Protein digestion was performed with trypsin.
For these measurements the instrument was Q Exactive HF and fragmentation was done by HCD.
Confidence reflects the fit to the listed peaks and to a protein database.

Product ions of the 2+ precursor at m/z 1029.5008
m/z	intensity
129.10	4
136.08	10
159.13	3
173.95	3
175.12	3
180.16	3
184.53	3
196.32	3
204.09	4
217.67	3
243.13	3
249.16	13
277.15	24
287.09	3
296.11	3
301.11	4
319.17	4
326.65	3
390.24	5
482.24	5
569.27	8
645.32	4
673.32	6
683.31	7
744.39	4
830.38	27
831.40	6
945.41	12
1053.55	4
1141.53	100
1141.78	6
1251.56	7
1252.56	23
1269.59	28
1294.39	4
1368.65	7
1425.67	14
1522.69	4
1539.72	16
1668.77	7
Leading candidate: YLLENGVQPVDFNSYGSR
P(correct): 0.99
Precursor error: +0.8 ppm | Share of listed intensity explained: 84% | Bonds covered: 14 of 17 | Order not shown by the fragments: Y1-L2, P9-V10, G16-S17
Fragment ions:
* 136.08 = immonium Y
* 175.12 = y1
* 243.13 = internal LE
* 249.16 = a2
* 277.15 = b2
* 301.11 = internal ENG
* 319.17 = y3
* 390.24 = b3
* 482.24 = y4
* 569.27 = y5
* 673.32 = b6-NH3
* 683.31 = y6
* 830.38 = y7
* 945.41 = y8
* 1141.53 = y10
* 1251.56 = y11-H2O
* 1252.56 = y11-NH3
* 1269.59 = y11
* 1368.65 = y12
* 1425.67 = y13
* 1522.69 = y14-NH3
* 1539.72 = y14
* 1668.77 = y15